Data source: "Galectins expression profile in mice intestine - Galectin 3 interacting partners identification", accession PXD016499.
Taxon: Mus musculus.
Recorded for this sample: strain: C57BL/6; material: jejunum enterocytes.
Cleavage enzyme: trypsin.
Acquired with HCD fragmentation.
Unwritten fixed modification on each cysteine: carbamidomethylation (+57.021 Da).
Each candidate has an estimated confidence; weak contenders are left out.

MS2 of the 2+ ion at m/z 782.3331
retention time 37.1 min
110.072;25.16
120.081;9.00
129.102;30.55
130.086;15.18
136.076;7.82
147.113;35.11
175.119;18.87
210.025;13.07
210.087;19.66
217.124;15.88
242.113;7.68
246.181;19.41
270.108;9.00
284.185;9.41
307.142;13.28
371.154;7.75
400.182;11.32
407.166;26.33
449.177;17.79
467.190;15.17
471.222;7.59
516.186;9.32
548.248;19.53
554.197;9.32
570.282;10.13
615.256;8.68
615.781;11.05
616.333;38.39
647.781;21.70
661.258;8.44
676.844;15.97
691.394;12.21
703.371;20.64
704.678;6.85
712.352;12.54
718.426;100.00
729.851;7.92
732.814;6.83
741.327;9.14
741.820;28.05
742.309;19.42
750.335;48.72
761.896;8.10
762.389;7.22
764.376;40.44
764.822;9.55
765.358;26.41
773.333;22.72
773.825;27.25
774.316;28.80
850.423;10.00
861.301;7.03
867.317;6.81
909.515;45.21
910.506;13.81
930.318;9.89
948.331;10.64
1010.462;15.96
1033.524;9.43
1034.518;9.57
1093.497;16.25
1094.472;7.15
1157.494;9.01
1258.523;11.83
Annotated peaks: {"110.072": "immonium H", "120.081": "immonium F", "129.102": "y1-H2O", "130.086": "y1-NH3", "147.113": "y1", "242.113": "a2", "246.181": "y2", "270.108": "b2", "371.154": "internal PGSE", "407.166": "b3", "554.197": "b4", "615.781": "y11-CH4SO^2", "616.333": "y6", "647.781": "y11^2", "750.335": "precursor-CH4SO^2", "773.333": "precursor-H2O^2", "773.825": "precursor-NH3^2", "850.423": "y8", "861.301": "b6", "930.318": "b7-H2O", "948.331": "b7", "1010.462": "y9", "1093.497": "y10-CH4SO", "1157.494": "y10"}
Putative peptide: (+26.02)-ENHM(+15.99)CFSPGSEVK - 80%